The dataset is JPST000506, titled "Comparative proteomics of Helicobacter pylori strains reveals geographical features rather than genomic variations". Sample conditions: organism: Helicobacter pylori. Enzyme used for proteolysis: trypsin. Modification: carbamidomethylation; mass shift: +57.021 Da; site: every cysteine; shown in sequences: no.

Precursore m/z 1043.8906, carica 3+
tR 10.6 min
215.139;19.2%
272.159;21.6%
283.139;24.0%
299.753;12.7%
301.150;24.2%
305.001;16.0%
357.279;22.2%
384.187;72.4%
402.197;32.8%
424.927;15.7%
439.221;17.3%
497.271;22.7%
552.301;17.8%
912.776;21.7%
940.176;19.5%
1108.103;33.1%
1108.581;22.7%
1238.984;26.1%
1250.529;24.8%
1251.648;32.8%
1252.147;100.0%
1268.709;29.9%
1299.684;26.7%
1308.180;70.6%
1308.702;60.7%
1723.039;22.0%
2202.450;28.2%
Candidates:
- NSVTILNSSGGITYNNLLNHALNSLTSALK: weak, 60%
- anything else: weak, 40%
Measured neutral mass: 3128.650 Da
Assigned peaks: y24(2+) = 1251.65, y25(2+) = 1308.18, b3 = 301.15, b4 = 402.20, y25-NH3(2+) = 1299.68, b3-H2O = 283.14, b4-H2O = 384.19, b5-H2O = 497.27, int. TI = 215.14, int. GIT = 272.16